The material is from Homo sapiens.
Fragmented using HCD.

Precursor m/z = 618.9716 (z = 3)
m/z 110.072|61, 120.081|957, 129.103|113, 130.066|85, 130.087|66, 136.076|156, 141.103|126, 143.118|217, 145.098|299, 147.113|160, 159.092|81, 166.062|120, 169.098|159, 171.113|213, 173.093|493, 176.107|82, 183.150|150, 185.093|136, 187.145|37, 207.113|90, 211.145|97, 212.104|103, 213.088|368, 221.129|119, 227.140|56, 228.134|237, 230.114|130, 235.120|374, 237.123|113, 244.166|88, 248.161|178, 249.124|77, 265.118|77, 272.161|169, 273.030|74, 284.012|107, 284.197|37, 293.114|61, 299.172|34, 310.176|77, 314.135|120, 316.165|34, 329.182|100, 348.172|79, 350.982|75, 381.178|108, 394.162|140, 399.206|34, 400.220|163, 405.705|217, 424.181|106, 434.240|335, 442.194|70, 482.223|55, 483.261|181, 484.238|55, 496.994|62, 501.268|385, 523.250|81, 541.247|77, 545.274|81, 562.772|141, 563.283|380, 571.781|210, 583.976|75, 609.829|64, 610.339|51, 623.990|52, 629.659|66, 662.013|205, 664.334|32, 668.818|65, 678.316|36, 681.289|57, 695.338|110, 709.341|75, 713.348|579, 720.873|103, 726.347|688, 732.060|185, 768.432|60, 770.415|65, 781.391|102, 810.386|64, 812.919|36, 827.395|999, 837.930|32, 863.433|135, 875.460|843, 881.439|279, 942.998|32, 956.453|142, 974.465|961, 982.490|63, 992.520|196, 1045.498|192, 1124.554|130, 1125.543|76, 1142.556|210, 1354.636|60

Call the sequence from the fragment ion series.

The precursor m/z of 618.9716 at charge 3+ translates to a neutral mass of 1853.893 Da.

y series from the C-terminal end, starting value H2O + H+ (19.018):
y1 147.113: +128.095 = K
y2 248.161: +101.048 = T
y3 434.240: +186.079 = W
y4 563.283: +129.043 = E
y5 726.347: +163.064 = Y
y6 827.395: +101.048 = T
y7 974.465: +147.070 = F
y8 1045.498: +71.033 = A
y9 1142.556: +97.058 = P
y11 1354.636: +212.080 = tentatively D + P, order unknown
Remainder from the last y ion to MH+: 500.26 = a stretch that the mass alone does not identify

b-ion ladder, read starting at the N-terminus, from a single proton (1.007):
b2 173.093: +172.086 = tentatively A + T, order unknown
b3 272.161: +99.068 = V
b4 400.220: +128.059 = Q
b5 501.268: +101.048 = T
b7 713.348: +212.080 = tentatively D + P, order unknown
b9 881.439: +168.091 = tentatively A + P, order unknown

Sequence with mass gaps: [gap 172.086]VQT[gap 212.080]PAFTYEWTK.

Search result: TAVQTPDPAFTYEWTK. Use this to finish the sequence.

TA weighs 172.085, for the gap of 172.086.
PD weighs 212.080, for the gap of 212.080.
Calculated mass 1853.884 Da; observed 1853.893 Da.

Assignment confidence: high, 99%
Matched peaks: 827.395 = y6; 974.465 = y7; 120.081 = imm(F); 726.347 = y5; 713.348 = b7; 173.093 = b2; 501.268 = b5; 563.283 = y4; 213.088 = PD internal; 434.240 = y3; 145.098 = a2; 881.439 = b9; 228.134 = VQ internal; 143.118 = AV-CO internal; 171.113 = AV internal; 571.781 = y9++; 1142.556 = y9; 1045.498 = y8; 483.261 = b5-H2O; 248.161 = y2; 272.161 = b3; 400.220 = b4; 147.113 = y1; 169.098 = PA internal; 136.076 = imm(Y); 956.453 = y7-H2O; 562.772 = y9-H2O++; 394.162 = TYE internal; 185.093 = PD-CO internal; 863.433 = b9-H2O; 230.114 = QT internal; 141.103 = PA-CO internal; 314.135 = TPD internal; 221.129 = FT-CO internal; 237.123 = TY-CO internal; 129.103 = y1-H2O; 695.338 = b7-H2O; 381.178 = PDPA internal; 212.104 = QT-H2O internal; 329.182 = VQT internal; 244.166 = a3; 523.250 = y8++; 545.274 = y4-H2O; 159.092 = imm(W); 265.118 = TY internal; 249.124 = FT internal; 442.194 = QTPD internal; 130.087 = y1-NH3; 668.818 = y11-H2O++; 293.114 = YE internal; 1354.636 = y11; 484.238 = b5-NH3; 316.165 = PAF internal; 299.172 = AVQ internal